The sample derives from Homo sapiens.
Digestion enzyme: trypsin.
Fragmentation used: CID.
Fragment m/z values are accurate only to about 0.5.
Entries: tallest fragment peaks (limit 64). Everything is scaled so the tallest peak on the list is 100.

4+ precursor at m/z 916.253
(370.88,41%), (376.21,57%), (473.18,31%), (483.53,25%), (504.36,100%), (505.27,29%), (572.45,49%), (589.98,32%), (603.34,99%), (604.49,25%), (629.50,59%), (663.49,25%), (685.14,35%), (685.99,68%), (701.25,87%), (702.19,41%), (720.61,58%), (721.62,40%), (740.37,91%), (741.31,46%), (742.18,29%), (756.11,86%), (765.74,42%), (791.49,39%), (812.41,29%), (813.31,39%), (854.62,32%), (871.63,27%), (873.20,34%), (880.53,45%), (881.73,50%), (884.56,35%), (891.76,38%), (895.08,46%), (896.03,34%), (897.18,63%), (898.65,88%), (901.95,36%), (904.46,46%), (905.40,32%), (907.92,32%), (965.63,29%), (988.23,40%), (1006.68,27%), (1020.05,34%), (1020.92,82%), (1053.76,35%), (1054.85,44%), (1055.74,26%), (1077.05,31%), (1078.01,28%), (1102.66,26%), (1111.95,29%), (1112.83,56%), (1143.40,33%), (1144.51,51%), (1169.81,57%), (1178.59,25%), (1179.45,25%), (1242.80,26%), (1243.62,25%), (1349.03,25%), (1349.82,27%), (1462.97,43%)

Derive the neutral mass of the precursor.
3660.983 Da, calculated as (m/z − 1.00728) × 4.

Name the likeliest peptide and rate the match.
(tmt)-QDLDPVMDLLALYQGHLANFPDIIHVQK(tmt) (almost certain, 99%)

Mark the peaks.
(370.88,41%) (unknown), (376.21,57%) (y1), (473.18,31%) (b2), (483.53,25%) (unknown), (504.36,100%) (y2), (505.27,29%) (y2 iso1), (572.45,49%) (unknown), (589.98,32%) (y8++), (603.34,99%) (y3), (604.49,25%) (y3 iso1), (629.50,59%) (unknown), (663.49,25%) (y9++), (685.14,35%) (unknown), (685.99,68%) (unknown), (701.25,87%) (b4), (702.19,41%) (b4 iso1), (720.61,58%) (unknown), (721.62,40%) (unknown), (740.37,91%) (y4), (741.31,46%) (y4 iso1), (742.18,29%) (unknown), (756.11,86%) (unknown), (765.74,42%) (unknown), (791.49,39%) (unknown), (812.41,29%) (y12++), (813.31,39%) (unknown), (854.62,32%) (unknown), (871.63,27%) (unknown), (873.20,34%) (unknown), (880.53,45%) (unknown), (881.73,50%) (unknown), (884.56,35%) (unknown), (891.76,38%) (unknown), (895.08,46%) (unknown), (896.03,34%) (unknown), (897.18,63%) (unknown), (898.65,88%) (unknown), (901.95,36%) (unknown), (904.46,46%) (unknown), (905.40,32%) (unknown), (907.92,32%) (unknown), (965.63,29%) (unknown), (988.23,40%) (unknown), (1006.68,27%) (unknown), (1020.05,34%) (b16++), (1020.92,82%) (unknown), (1053.76,35%) (b26+++), (1054.85,44%) (y16++), (1055.74,26%) (unknown), (1077.05,31%) (b17++), (1078.01,28%) (unknown), (1102.66,26%) (y17-H2O++ or y27+++), (1111.95,29%) (b18++ or y17++), (1112.83,56%) (unknown), (1143.40,33%) (b8), (1144.51,51%) (unknown), (1169.81,57%) (unknown), (1178.59,25%) (y8), (1179.45,25%) (unknown), (1242.80,26%) (b20++), (1243.62,25%) (unknown), (1349.03,25%) (b22++), (1349.82,27%) (unknown), (1462.97,43%) (unknown)

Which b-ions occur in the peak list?
b2, b4, b8, b16, b17, b20, b22 and b26.

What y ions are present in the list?
y1, y2, y3, y4, y8, y9, y12 and y16.

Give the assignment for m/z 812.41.
The peak at m/z 812.41 belongs to y12++, i.e. the last 12 residues (LANFPDIIHVQK), charge 2+.

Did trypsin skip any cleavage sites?
There are none.